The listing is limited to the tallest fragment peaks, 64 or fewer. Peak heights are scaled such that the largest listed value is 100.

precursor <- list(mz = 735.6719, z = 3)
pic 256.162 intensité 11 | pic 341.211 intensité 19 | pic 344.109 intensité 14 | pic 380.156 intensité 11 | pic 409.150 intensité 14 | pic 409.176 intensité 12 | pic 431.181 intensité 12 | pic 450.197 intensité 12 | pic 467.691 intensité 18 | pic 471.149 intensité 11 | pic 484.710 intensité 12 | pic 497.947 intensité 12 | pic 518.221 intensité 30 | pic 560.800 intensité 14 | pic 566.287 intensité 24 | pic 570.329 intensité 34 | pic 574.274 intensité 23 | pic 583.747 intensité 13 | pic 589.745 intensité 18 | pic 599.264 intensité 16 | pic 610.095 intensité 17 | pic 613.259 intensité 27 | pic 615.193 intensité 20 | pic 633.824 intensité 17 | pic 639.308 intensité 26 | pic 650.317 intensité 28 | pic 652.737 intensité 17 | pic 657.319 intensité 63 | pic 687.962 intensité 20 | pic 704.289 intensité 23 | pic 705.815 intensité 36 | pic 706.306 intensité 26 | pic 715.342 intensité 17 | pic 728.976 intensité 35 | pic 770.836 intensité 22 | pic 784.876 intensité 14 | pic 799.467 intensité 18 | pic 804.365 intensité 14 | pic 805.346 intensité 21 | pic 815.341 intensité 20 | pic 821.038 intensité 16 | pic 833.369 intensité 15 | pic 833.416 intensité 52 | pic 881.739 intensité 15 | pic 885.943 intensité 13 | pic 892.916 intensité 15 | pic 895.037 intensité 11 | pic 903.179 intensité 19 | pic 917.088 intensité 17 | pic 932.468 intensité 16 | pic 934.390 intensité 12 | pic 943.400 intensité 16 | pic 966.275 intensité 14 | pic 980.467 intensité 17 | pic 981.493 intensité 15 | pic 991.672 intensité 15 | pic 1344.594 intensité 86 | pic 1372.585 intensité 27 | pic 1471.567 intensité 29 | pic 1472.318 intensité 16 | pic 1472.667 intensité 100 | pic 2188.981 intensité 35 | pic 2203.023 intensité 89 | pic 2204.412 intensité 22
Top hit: KGDC(cam)DKTYGAEFVYSEHAK
Estimated probability: 90%
Modified residues: carbamidomethylation on C4; Monoisotopic mass: 2203.9844 Da; Mass error: +4.3 ppm; Explained intensity: 12%; Backbone bonds with an ion: 5 of 18; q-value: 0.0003; Source protein: DnaJ heat shock protein family (Hsp40) member C13 (Dnajc13, D4AFX7); Position in protein: 1671-1689; Order not shown by the fragments: K1-K6, G9-E11, V13-K19
Fragment matches:
833.42 y(7)
1372.59 b(12)
613.26 b(11)^2
704.29 b(6)
805.35 b(7)
980.47 y(8)
484.71 b(8)^2

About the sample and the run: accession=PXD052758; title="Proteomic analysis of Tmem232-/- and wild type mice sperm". Derived from Mus musculus. Experimental condition: material: sperm from caudal epididymis; time: 8 weeks old; multiplexed genotypes: Tmem232 knockout and wild type. Protease for the digest: trypsin. Instrument of acquisition: timsTOF Pro. The software merged each recognised isotope cluster into one peak at charge 1.